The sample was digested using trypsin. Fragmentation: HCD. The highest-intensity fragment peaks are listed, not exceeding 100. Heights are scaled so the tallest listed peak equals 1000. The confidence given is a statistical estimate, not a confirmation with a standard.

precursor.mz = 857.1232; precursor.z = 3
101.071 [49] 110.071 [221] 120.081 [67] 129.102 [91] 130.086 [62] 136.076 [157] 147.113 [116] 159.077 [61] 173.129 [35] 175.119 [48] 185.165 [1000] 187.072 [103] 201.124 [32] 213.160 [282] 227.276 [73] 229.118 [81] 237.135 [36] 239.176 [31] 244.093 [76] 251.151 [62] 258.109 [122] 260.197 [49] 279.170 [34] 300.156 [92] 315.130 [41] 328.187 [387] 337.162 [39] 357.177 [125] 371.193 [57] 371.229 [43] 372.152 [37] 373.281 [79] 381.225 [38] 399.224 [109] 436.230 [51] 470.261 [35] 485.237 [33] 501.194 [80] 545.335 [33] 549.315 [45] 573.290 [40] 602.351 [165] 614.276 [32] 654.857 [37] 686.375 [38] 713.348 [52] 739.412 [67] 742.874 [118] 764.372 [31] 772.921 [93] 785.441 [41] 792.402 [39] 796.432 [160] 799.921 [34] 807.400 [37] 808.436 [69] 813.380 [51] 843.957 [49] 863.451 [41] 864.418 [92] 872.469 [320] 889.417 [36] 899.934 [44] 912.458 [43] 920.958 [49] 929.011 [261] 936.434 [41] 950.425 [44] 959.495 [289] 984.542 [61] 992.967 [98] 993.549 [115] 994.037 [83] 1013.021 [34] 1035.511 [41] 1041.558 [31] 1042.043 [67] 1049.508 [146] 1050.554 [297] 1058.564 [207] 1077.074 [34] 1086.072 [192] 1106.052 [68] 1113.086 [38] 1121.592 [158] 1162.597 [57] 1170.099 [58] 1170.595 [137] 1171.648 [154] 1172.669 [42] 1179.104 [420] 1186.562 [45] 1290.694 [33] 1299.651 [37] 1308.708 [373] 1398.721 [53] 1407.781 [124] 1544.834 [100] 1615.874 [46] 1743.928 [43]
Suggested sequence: VIDAANELGAAHVHLVYGHGGDLLK [confident, 99%]
Elemental formula: C115H181N33O34
Theoretical neutral mass: 2568.3449 Da
Precursor error: +1.1 ppm
Cleavages seen: 21 of 24
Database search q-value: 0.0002
Residues the ladder does not order: V1-I2, N6-E7, G21-D22
Fragment assignments: {"H immonium": 110.071, "y1-18": 129.102, "y1-17": 130.086, "Y immonium": 136.076, "y1": 147.113, "internal DA-28": 159.077, "a2": 185.165, "internal DA": 187.072, "internal ID-28": 201.124, "b2": 213.160, "internal ID": 229.118, "internal HV": 237.135, "internal NE": 244.093, "internal HL": 251.151, "internal DAA": 258.109, "y2": 260.197, "internal IDA": 300.156, "internal ANE": 315.130, "b3": 328.187, "internal GAAH": 337.162, "internal NEL": 357.177, "internal IDAA": 371.193, "a4": 371.229, "internal DAAN": 372.152, "y3": 373.281, "b4": 399.224, "b5": 470.261, "y5": 545.335, "y6": 602.351, "y12^2+": 654.857, "b7": 713.348, "y7": 739.412, "y14^2+": 772.921, "y8": 796.432, "y15-17^2+": 799.921, "y15^2+": 808.436, "y16^2+": 843.957, "y17^2+": 872.469, "y18^2+": 929.011, "y9": 959.495, "b20^2+": 1013.021, "y20-18^2+": 1041.558, "y20-17^2+": 1042.043, "y20^2+": 1050.554, "y10": 1058.564, "y21-18^2+": 1077.074, "y21^2+": 1086.072, "y22-17^2+": 1113.086, "y22^2+": 1121.592, "y23-18^2+": 1170.099, "y23-17^2+": 1170.595, "y11": 1171.648, "y23^2+": 1179.104, "y12-18": 1290.694, "y12": 1308.708, "b14": 1398.721, "y13": 1407.781, "y14": 1544.834, "y15": 1615.874, "y17": 1743.928}